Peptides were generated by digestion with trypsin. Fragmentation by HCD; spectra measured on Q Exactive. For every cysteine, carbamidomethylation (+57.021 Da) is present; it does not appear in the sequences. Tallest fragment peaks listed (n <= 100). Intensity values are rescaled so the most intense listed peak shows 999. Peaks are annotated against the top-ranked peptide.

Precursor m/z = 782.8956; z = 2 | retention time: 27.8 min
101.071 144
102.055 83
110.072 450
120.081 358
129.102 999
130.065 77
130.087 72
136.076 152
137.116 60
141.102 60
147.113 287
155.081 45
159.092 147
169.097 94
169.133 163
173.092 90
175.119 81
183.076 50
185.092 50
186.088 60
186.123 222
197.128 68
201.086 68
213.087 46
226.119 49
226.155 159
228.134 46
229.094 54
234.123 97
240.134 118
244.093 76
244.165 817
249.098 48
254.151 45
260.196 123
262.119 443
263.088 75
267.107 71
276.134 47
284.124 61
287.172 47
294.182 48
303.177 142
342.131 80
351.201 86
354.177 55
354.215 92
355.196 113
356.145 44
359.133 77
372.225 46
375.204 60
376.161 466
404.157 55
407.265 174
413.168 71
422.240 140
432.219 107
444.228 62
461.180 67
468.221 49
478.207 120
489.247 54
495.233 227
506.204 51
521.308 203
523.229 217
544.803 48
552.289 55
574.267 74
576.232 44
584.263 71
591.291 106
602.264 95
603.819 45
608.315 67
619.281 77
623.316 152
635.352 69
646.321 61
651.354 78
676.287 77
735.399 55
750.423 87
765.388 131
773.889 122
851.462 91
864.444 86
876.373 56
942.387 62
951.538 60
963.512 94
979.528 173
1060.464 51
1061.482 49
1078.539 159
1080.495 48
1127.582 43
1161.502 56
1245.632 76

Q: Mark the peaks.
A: 147.11 = y(1)+ +K, 244.17 = y(2)+ +P, 372.23 = y(3)+ +Q, 735.40 = y(6)+ +SYL, 864.44 = y(7)+ +E, 963.51 = y(8)+ +V, 1078.54 = y(9)+ +D, 603.82 = y(10)++ +K, 201.09 = b(2)+ +EA, 129.10 = y(1)-H2O+, 130.09 = y(1)-NH3+, 226.16 = y(2)-H2O+, 354.22 = y(3)-H2O+, 355.20 = y(3)-NH3+, 1245.63 = y(11)-H2O+, 183.08 = b(2)-H2O+, 284.12 = b(3)-H2O+, 584.26 = b(6)-H2O+, 102.06 = a(1)+, 173.09 = a(2)+, 773.89 = parent-H2O++, 287.17 = int. TGK, 101.07 = imm(Q), 136.08 = imm(Y)

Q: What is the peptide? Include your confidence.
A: EATGKDVESYLQPK
Reliability: 0.99